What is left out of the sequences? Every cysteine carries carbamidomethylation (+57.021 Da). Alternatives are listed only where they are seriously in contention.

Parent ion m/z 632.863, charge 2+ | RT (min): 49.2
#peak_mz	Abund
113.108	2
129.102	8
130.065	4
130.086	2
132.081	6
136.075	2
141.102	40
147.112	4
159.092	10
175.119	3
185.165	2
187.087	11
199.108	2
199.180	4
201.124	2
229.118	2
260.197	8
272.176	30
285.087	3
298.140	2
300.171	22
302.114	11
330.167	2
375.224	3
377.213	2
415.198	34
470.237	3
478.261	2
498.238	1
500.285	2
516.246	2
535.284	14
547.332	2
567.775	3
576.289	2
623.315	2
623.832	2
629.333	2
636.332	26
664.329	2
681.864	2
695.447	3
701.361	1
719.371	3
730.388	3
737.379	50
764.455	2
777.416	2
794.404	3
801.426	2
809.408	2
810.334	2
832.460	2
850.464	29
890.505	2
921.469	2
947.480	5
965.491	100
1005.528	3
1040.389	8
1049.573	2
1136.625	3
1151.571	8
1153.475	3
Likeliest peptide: KSDGIYIIN(+0.98)LK, 90%
Modifications: deamidation on N9; Chemical formula: C58H97N13O18; Monoisotopic mass: 1263.7075 Da; Matched intensity: 13%; Cleavages seen: 7 of 10; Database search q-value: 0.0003; Taxon: Mus musculus; Order taken from the database: S2-I5
Ion assignments: y1-H2O 129.102 | y1-NH3 130.086 | imm Y 136.075 | y1 147.112 | b2-NH3 199.108 | y2 260.197 | y3 375.224 | a6 636.332 | b6 664.329 | y6 764.455 | b7 777.416 | b8 890.505 | b9 1005.528 | y10 1136.625

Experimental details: Sample source (organism): Mus musculus. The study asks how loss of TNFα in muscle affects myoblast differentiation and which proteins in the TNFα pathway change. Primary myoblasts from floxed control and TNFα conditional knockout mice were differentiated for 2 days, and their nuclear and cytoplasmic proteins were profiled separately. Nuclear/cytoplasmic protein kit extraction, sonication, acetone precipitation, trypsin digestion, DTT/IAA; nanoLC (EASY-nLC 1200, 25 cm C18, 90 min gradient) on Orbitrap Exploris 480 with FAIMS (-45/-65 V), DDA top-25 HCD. Conditions of this sample: material: primary myoblasts; genotype: floxed control (Tnf flox); time: 2 days differentiation; extract: nuclear protein fraction. The digest was prepared with trypsin. Run on Orbitrap Exploris 480, fragmented with HCD.